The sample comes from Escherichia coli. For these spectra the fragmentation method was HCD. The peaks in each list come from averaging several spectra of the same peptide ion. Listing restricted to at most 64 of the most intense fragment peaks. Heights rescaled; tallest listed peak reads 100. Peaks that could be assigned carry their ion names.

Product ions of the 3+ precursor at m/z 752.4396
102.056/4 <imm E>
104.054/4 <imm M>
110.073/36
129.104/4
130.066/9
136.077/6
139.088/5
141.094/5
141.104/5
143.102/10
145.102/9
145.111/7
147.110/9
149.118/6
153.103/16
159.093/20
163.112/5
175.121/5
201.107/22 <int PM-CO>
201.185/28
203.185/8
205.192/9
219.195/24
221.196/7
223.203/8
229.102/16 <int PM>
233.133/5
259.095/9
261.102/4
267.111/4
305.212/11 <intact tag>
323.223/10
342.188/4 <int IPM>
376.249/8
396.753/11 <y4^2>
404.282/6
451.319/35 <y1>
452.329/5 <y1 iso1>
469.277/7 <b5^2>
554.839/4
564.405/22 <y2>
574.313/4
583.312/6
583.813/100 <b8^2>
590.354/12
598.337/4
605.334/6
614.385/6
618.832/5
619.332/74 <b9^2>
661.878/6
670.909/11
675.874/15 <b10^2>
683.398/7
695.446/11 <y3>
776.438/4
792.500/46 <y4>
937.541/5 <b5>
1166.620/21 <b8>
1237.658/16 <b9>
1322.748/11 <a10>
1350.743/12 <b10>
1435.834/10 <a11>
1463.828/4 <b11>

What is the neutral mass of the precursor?
M = (m/z − 1.00728) × 3 = 2254.297 Da.

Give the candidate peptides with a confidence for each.
[iTRAQ8plex]-RFSLEGGDALIPMLK[iTRAQ8plex] (0.99)

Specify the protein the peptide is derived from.
2-oxoglutarate dehydrogenase E1 component (sucA, P0AFG3), residues 226 to 240.

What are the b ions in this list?
b5, b8, b9, b10 and b11.

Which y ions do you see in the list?
y1, y2, y3 and y4.